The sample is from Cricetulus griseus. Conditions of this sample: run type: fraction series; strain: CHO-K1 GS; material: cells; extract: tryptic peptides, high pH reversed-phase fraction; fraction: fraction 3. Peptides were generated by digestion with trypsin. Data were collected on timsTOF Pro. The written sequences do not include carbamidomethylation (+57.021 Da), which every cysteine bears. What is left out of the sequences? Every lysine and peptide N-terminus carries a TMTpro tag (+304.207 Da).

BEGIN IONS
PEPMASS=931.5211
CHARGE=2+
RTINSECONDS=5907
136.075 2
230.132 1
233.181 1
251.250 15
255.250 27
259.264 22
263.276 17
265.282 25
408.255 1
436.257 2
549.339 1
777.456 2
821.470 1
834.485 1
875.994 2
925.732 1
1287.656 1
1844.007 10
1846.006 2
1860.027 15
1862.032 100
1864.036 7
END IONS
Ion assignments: 821.47 = y_4; 436.26 = b_1; 549.34 = b_2; 777.46 = b_4; 408.26 = a_1; 1862.03 = parent; 136.08 = immonium Y
Candidate sequences: {"MLVEYTQNQK": 0.90}
Mods: only the fixed ones | Mass error: +0.6 ppm | Share of listed intensity explained: 42% | Cleavages seen: 4 of 9 | Protein's organism: Cricetulus griseus